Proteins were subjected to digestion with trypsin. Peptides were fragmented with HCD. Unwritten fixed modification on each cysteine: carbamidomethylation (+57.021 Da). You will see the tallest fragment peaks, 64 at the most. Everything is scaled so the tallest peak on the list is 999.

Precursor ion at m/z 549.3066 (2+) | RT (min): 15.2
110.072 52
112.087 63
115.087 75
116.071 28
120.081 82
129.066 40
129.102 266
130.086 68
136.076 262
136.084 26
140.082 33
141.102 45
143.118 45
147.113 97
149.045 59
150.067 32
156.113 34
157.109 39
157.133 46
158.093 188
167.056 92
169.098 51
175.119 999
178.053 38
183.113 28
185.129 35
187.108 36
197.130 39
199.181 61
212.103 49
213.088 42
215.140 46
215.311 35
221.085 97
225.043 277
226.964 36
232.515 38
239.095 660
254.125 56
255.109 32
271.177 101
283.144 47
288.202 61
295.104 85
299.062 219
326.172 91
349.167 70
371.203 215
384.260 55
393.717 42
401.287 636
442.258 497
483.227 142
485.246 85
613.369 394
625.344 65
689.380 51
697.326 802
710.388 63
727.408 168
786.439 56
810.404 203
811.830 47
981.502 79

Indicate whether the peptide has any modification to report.
Yes; deamidation on N2.

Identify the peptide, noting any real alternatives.
1. VN(deam)RNPDLIR (0.99)

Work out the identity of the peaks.
175.12 y1, 288.20 y2, 401.29 y3, 613.37 y5, 727.41 y6, 442.26 y7++, 371.20 b3, 485.25 b4, 697.33 b6, 349.17 b6++, 810.40 b7, 157.11 y1-H2O, 158.09 y1-NH3, 271.18 y2-NH3, 384.26 y3-NH3, 710.39 y6-NH3, 981.50 y8-NH3, 187.11 a2, 212.10 internal NP, 213.09 internal PD, 326.17 internal PDL, 483.23 internal N(deam)RNP, 112.09 imm. R-NH3

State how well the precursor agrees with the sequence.
The calculated m/z comes out at 549.3067, for an error of -0.2 ppm.

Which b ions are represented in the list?
b3, b4, b6 and b7.

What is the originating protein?
Large ribosomal subunit protein eL6z (RPL6A, Q9FZ76), residues 10 to 18; number of other genes with the same peptide: 11.

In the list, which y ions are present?
y1, y2, y3, y5, y6 and y7.